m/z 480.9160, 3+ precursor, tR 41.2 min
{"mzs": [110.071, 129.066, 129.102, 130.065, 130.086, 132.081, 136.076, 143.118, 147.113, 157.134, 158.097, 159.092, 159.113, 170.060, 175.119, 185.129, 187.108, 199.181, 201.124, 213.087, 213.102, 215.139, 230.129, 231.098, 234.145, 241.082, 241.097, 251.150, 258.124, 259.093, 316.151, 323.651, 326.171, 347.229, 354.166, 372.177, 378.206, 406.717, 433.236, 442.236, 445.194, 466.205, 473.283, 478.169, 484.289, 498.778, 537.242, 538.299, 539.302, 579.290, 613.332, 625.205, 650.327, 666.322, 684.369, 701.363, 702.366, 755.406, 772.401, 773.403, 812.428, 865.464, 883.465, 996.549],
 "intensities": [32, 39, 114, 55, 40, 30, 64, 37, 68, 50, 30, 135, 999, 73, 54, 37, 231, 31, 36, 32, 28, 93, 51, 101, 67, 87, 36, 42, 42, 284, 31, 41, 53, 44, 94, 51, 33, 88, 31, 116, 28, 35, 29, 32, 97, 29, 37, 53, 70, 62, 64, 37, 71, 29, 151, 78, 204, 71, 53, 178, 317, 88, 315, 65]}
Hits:
  SVEEIAGAAEHLSK - very high
PTMs: none
Matched intensity: 66%
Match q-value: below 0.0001
Order not fixed by the main ion series: S1-V2
Fragment matches: 159.113 (a2), 812.428 (y8), 883.465 (y9), 259.093 (internal EE), 187.108 (b2), 684.369 (y6), 442.236 (y9 2+), 129.102 (y1-H2O), 231.098 (internal EE-CO), 484.289 (y4), 354.166 (internal EEI-H2O), 406.717 (y8 2+), 241.082 (internal EE-H2O), 755.406 (y7), 147.113 (y1), 234.145 (y2), 996.549 (y10), 613.332 (y5), 372.177 (internal EEI), 157.134 (internal IA-CO), 347.229 (y3), 251.150 (internal HL), 130.086 (y1-NH3), 129.066 (internal AG), 185.129 (internal IA), 201.124 (internal LS), 378.206 (y7 2+), 110.071 (immonium H), 316.151 (b3), 498.778 (y10 2+), 445.194 (b4)

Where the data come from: The study's record names Sulfurospirillum multivorans and Sulfurospirillum cavolei NBRC 109482. Cells lysed by bead mill; crude extract run briefly into SDS gel, band excised, reduced, alkylated, trypsin digested, ZipTip desalted; nano-LC C18 90 min gradient, Orbitrap Fusion DDA with HCD. Experimental condition: material: cells; extract: crude extract, short SDS gel cleanup. Cleavage enzyme: trypsin. Acquired on Orbitrap Fusion with HCD.